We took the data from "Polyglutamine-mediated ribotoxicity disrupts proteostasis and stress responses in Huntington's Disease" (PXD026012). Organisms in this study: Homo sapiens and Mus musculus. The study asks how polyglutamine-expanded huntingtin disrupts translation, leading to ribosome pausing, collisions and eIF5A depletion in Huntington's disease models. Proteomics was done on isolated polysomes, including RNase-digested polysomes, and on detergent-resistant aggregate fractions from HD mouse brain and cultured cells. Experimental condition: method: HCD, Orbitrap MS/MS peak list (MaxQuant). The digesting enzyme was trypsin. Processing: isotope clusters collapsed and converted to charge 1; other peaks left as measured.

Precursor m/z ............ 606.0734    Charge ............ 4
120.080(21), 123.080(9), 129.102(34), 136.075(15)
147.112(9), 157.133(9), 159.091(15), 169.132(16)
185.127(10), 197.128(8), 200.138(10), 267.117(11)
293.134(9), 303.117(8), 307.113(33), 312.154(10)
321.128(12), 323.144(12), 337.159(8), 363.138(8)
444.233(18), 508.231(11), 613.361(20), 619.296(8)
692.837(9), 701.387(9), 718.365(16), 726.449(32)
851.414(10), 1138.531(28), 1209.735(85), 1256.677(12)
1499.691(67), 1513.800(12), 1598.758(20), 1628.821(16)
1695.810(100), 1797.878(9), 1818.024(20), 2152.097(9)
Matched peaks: y1 +K 147.11, y7 851.41, y10 +TAD 1138.53, y11++ +V 619.30, y12++ +F 692.84, y13 +D 1499.69, y14 +V 1598.76, y15 +P 1695.81, b6 613.36, b7 +L 726.45, y1-H2O 129.10, y2-H2O 200.14, int PV-CO 169.13, int PV 197.13, int PVD 312.15, immonium F 120.08
Proposed peptide: NGVKITLPVDFVTADKFDENAK (probable, 90%)
Chemical formula: C109H173N27O35; Monoisotopic mass: 2420.2587 Da; Share of listed intensity explained: 52%; Bond coverage: 9 of 21; Stretches of unproven order: N1-T6, T13-D15, K16-A21